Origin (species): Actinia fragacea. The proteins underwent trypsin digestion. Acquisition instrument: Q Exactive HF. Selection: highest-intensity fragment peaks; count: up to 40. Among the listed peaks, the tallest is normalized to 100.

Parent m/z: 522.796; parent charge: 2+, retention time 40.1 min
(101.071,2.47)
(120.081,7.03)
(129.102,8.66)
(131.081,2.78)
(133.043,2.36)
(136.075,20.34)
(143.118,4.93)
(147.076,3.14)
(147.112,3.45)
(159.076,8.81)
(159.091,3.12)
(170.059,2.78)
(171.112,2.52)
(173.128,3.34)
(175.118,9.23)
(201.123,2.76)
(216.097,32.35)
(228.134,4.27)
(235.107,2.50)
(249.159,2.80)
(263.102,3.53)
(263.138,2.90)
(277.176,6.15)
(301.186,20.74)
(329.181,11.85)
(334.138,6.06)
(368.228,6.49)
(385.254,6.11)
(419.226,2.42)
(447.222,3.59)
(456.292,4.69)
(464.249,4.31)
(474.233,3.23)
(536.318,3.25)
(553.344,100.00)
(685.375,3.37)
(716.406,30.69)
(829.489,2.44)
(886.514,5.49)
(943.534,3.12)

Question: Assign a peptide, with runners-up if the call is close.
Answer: TGGLYPAPLR
ID confidence: 99%

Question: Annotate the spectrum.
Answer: 175.118 is y1, 385.254 is y3, 456.292 is y4, 553.344 is y5, 277.176 is y5^2, 716.406 is y6, 829.489 is y7, 886.514 is y8, 943.534 is y9, 159.076 is b2, 216.097 is b3, 329.181 is b4, 368.228 is y3-NH3, 536.318 is y5-NH3, 474.233 is b5-H2O, 131.081 is a2, 301.186 is a4, 143.118 is internal GL-CO, 171.112 is internal GL, 228.134 is internal GGL, 136.075 is imm Y

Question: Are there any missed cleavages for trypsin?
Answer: No site was missed.

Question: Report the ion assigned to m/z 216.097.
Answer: m/z 216.097 corresponds to b3, i.e. the first 3 residues (TGG), charge 1+.

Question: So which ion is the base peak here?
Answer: That peak, m/z 553.344, is y5: the last 5 residues (PAPLR), charge 1+.

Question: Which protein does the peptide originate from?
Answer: Trifunctional enzyme subunit alpha, mitochondrial (LOC116304116, A0A6P8ITU5, Actinia tenebrosa), residues 305 to 314.